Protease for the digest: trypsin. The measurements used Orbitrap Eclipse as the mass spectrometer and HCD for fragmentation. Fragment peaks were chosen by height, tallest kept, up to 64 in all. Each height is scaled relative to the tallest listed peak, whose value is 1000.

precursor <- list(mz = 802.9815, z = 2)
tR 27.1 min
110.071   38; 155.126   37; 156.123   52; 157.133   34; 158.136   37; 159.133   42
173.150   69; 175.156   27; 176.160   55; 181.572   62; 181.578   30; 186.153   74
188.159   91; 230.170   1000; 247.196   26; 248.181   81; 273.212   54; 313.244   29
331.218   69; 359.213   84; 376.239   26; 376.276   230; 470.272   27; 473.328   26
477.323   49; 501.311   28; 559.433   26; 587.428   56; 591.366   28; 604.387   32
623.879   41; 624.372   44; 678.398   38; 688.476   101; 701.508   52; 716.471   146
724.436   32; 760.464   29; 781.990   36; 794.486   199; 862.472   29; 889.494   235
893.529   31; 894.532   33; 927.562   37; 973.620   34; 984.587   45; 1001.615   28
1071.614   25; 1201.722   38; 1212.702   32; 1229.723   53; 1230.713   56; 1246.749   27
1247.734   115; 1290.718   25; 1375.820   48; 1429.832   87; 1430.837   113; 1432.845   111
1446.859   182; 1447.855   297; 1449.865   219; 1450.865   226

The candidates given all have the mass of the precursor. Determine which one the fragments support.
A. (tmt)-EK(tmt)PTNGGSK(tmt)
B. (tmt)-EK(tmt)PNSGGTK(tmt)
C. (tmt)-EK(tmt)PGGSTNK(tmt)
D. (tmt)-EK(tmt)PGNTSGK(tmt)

Chosen: B ((tmt)-EK(tmt)PNSGGTK(tmt)).

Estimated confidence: 99%
Labelled peaks: 376.276 (y1); 477.323 (y2); 591.366 (y4); 678.398 (y5); 889.494 (y7); 1246.749 (y8); 623.879 (y8(2+)); 359.213 (b1); 716.471 (b2); 927.562 (b4); 1071.614 (b6); 1229.723 (y8-NH3); 331.218 (a1); 688.476 (a2); 230.170 (cleaved tag)